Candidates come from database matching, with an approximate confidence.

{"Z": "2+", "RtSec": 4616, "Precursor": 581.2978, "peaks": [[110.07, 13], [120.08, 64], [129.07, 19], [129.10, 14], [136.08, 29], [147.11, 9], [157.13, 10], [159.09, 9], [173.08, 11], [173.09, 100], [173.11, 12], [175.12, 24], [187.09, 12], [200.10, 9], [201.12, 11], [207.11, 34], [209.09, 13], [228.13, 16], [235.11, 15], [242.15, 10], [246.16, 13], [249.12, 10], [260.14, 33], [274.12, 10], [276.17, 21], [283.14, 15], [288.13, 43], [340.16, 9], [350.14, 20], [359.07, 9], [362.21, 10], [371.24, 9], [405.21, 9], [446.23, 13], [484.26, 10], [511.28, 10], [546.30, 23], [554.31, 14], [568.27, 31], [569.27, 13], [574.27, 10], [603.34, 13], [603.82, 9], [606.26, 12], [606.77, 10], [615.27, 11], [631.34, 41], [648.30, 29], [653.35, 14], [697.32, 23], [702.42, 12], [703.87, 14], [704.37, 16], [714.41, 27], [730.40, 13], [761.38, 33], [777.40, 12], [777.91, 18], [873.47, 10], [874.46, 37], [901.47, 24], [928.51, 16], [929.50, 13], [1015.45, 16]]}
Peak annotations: imm. W 159.09 | y1 175.12 | y2 246.16 | a2 260.14 | b2 288.13 | y4 446.23 | y6 648.30 | y7 761.38 | y8 874.46
Peptide candidates:
  TWLLSDAEAR | 99%
Monoisotopic mass: 1160.5826 Da | Precursor error: -1.3 ppm | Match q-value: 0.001 | Measured neutral mass: 1160.581 Da | Order taken from the database: T1-W2, S5-D6, A7-E8
Likely interfering peptide: MRPVFVGNFEYETR [z=3] - y2 276.17 | y3 405.21 | y4 568.27 | b5 631.34 | b6 730.40 | b8 901.47 | y8 1015.45

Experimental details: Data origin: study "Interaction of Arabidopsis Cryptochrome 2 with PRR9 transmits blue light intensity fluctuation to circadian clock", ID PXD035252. Sample origin: Arabidopsis thaliana. The sample: genotype: PRR9:PRR9-GFP transgenic; material: seedlings; treatment: blue light 40 µmol m-2 s-1; time: 5 h blue light from ZT0 (ZT5); medium: MS medium with 3% sucrose; extract: GFP-Trap immunoprecipitation of PRR9-GFP, on-bead trypsin digest. The peptides result from digestion with trypsin. The instrument was Orbitrap Fusion Lumos, and the fragmentation method was HCD.